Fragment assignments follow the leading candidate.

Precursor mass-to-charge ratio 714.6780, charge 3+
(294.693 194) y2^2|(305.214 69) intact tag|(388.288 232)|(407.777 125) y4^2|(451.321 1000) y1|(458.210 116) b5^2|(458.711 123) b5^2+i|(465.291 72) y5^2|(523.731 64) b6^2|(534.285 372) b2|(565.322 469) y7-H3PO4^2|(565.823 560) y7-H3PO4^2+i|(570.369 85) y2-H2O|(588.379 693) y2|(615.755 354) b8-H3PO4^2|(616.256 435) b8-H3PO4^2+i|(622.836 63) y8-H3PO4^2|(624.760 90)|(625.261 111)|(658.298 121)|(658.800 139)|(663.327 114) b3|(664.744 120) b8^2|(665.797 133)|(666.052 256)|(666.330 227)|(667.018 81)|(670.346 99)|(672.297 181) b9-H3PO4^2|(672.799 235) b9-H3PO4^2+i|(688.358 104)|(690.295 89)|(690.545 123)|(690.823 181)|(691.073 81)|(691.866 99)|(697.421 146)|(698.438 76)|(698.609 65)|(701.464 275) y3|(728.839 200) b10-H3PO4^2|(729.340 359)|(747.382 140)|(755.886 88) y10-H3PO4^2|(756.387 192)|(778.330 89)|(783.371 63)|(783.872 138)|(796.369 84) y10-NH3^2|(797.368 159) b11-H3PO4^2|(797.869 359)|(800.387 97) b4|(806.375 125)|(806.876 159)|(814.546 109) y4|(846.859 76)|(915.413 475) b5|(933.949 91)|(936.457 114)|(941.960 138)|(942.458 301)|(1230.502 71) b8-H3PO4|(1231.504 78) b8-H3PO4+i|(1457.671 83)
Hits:
1. (tmtpro)-NDEHDMS(ph)DILHK(tmtpro) (99%)
Mods: a TMTpro tag on the N-terminus, phosphorylation on S7 and a TMTpro tag on K12
Elemental formula: C75[13C]14H143N20[15N]4O32PS
Theoretical neutral mass: 2141.0110 Da
Precursor mass error: +0.6 ppm
From protein: Dihydrofolate synthase/folylpolyglutamate synthase (PF3D7_1324800, Q8IE69)
Protein positions: 36-47
Species: Plasmodium falciparum
Precursor neutral mass: 2141.012 Da
Residues the ladder does not order: N1-D2

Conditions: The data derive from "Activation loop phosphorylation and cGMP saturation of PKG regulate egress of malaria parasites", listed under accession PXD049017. The sample comes from Plasmodium falciparum 3D7. Sample conditions: strain: 3D7; material: schizonts; treatment: compound 2 for 2 h then washout for 15 min; extract: phosphopeptides (SMOAC TiO2 and Fe-NTA), high pH reversed-phase fraction; tmt mix: PKG-GFP control, pkg T695A and pkg T695E lines (rapamycin treated), 3 biological x 2 technical replicates; fraction: 4. Digest: trypsin. The peptide ions were fragmented by CID; the mass spectrometer was Orbitrap Eclipse.